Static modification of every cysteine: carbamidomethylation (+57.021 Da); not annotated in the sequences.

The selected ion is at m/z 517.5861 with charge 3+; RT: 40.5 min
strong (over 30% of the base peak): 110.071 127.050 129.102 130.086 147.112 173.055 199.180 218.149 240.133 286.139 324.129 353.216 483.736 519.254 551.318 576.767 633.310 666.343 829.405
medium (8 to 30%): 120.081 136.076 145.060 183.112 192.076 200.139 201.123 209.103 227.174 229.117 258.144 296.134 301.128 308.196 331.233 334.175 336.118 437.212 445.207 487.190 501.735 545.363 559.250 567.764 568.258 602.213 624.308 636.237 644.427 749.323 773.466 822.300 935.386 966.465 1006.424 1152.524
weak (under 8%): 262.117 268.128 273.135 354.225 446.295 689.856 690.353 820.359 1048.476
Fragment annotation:
147.112  y1
218.149  y2
331.233  y3
551.318  y5
666.343  y6
829.405  y7
966.465  y8
483.736  y8^2+
519.254  y9^2+
1152.524  y10
576.767  y10^2+
633.310  y11^2+
689.856  y12^2+
173.055  b2
286.139  b3
129.102  y1-H2O
130.086  y1-NH3
200.139  y2-H2O
201.123  y2-NH3
567.764  y10-H2O^2+
624.308  y11-H2O^2+
268.128  b3-H2O
568.258  b6-NH3
145.060  a2
258.144  a3
199.180  int LL-CO
209.103  int AH
227.174  int LL
229.117  int DL
273.135  int HY-CO
301.128  int HY
324.129  int N(+0.98)AH
334.175  int GYL
336.118  int YDG
437.212  int LN(+0.98)AH
487.190  int N(+0.98)AHY
110.071  immonium H
136.076  immonium Y
690.353  y12^2+ 13C
Candidate sequences:
#1 GDLLN(+0.98)AHYDGYLAK (high)
Intensity explained: 73%
Bond coverage: 11 of 13
Protein's organism: Homo sapiens
Residues the ladder does not order: G1-D2, G10-Y11

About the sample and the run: The biological source of the sample is Homo sapiens. The digesting enzyme was trypsin. Fragmentation: HCD.